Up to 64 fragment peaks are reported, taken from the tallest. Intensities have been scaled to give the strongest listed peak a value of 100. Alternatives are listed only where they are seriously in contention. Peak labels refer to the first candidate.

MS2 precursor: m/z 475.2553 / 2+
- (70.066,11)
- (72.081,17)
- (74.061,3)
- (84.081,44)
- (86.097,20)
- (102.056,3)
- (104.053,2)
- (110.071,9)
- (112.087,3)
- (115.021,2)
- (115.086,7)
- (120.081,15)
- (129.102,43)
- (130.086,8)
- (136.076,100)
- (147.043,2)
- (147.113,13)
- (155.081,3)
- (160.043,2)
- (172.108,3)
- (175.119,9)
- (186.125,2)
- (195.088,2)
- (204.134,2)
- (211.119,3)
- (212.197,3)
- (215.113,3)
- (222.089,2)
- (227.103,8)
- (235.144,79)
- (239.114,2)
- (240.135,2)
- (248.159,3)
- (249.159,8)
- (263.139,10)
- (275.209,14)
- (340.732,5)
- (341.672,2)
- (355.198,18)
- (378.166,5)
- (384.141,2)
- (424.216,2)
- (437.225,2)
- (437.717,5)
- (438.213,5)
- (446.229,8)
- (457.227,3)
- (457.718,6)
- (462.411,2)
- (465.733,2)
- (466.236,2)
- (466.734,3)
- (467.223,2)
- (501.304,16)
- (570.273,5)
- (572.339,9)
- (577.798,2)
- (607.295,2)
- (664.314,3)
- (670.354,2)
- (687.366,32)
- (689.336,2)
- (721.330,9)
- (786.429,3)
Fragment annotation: y1+ = 147.113; y2+ = 275.209; y4+ = 501.304; y5+ = 572.339; y6+ = 687.366; y7+ = 786.429; b2+ = 263.139; b3+ = 378.166; y1-H2O+ = 129.102; y1-NH3+ = 130.086; a2+ = 235.144; parent-NH3++ = 466.734; int. PE = 227.103; int. PEK = 355.198; Imm-P = 70.066; Imm-V = 72.081; Imm-K-NH3 = 84.081; Imm-E = 102.056; Imm-Y = 136.076
Peptide: YVDAPEKK (99%)
Monoisotopic mass: 948.4916 Da; Error: +4.6 ppm; Matched intensity: 70%; Cleavages seen: 6 of 7; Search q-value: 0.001; Order taken from the database: P5-E6

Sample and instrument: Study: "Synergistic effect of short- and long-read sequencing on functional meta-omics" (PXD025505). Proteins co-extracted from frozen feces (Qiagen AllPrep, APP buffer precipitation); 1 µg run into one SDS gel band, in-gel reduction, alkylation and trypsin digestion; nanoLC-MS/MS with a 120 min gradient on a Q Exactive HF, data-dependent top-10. The sample: organism: human gut metagenome; material: feces; clinical group: healthy; extract: protein fraction from sequential DNA/RNA/protein extraction, in-gel tryptic digest. Digestion protease: trypsin. MS instrument: Q Exactive HF.